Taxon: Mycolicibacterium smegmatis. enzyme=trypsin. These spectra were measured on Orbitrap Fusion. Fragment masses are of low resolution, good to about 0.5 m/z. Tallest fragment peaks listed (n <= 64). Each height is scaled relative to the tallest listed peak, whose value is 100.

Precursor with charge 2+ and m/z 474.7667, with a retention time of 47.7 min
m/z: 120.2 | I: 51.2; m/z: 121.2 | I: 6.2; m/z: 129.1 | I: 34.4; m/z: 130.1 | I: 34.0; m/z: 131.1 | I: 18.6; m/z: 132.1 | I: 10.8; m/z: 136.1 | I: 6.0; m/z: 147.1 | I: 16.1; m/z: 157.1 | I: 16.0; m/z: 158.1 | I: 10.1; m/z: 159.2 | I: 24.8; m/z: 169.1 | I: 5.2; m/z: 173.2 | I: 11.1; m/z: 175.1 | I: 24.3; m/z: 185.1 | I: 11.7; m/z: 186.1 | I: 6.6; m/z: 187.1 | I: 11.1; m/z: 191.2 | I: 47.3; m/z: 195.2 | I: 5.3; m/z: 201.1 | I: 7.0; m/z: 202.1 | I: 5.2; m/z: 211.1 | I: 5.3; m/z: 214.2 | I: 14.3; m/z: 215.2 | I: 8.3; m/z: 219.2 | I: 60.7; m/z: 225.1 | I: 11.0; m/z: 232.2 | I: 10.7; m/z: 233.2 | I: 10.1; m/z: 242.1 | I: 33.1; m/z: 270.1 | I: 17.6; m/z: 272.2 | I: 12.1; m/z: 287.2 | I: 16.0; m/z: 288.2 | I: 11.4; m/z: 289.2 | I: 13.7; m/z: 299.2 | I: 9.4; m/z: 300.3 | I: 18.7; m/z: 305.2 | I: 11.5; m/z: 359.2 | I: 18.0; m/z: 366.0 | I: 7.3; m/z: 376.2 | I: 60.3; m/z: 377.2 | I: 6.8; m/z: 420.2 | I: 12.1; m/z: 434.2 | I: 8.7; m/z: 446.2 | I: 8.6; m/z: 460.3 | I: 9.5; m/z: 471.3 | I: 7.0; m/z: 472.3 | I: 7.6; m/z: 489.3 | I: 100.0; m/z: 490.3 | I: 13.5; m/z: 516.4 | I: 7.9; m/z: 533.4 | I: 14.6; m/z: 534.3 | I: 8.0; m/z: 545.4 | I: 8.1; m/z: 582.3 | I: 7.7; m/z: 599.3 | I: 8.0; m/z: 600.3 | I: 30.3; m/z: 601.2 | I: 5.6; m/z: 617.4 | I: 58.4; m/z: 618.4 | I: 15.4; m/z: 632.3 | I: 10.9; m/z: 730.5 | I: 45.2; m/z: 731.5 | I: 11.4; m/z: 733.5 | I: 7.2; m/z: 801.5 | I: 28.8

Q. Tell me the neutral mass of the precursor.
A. Neutral mass = 2 × (m/z − 1.00728) = 947.519 Da.

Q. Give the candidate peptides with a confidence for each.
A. FALQISGGR, high

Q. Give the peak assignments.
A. y1 175.1 | y2 232.2 | y3 289.2 | y4 376.2 | y5 489.3 | y6 617.4 | y7 730.5 | y7++ 366.0 | y8 801.5 | b2 219.2 | b4 460.3 | y1-H2O 157.1 | y2-H2O 214.2 | y3-NH3 272.2 | y4-NH3 359.2 | y5-H2O 471.3 | y5-NH3 472.3 | y6-H2O 599.3 | y6-NH3 600.3 | b2-H2O 201.1 | a2 191.2 | a5 545.4 | y4 M+1 377.2 | y5 M+1 490.3 | y6-NH3 M+1 601.2 | y6 M+1 618.4 | y7 M+1 731.5

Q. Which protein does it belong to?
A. Enhanced intracellular survival protein (MSMEG_3513, A0QY29), residues 329 to 337.